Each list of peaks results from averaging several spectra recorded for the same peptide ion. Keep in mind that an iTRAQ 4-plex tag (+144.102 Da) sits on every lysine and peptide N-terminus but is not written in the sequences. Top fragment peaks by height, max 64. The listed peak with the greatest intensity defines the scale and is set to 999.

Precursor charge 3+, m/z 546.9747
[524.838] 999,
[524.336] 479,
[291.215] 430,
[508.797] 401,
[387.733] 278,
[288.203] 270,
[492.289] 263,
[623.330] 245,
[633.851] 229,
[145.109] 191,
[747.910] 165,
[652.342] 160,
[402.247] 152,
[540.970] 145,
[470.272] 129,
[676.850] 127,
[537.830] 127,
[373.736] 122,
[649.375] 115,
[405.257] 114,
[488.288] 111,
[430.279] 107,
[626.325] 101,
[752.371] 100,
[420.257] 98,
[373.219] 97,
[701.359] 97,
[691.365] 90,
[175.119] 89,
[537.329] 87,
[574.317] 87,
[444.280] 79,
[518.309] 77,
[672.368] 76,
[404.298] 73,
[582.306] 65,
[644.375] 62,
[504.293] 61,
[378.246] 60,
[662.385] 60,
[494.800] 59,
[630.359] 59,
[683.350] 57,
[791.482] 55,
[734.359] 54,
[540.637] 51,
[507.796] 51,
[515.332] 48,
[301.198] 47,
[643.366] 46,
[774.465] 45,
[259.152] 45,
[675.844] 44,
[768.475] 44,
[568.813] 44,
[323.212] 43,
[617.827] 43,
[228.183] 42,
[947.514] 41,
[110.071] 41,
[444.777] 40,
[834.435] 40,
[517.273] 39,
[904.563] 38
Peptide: IDKEIEMSNK
Assignment confidence: 0.99
Mods: only the fixed ones | Calculated mass: 1637.9024 Da | Matched intensity: 39%
Fragment annotation:
291.215  y1
405.257  y2
492.289  y3
623.330  y4
752.371  y5
633.851  y8^2+
691.365  y9^2+
373.219  b2
323.212  b3^2+
774.465  b4
387.733  b4^2+
508.797  b6^2+
574.317  b7^2+
617.827  b8^2+
734.359  y5-H2O
540.970  prec-H2O^3+
515.332  int. KEI
517.273  int. DKE
630.359  int. DKEI
644.375  int. KEIE
145.109  cleaved tag

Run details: The origin of the sample is Plasmodium falciparum. Fragmentation used: HCD.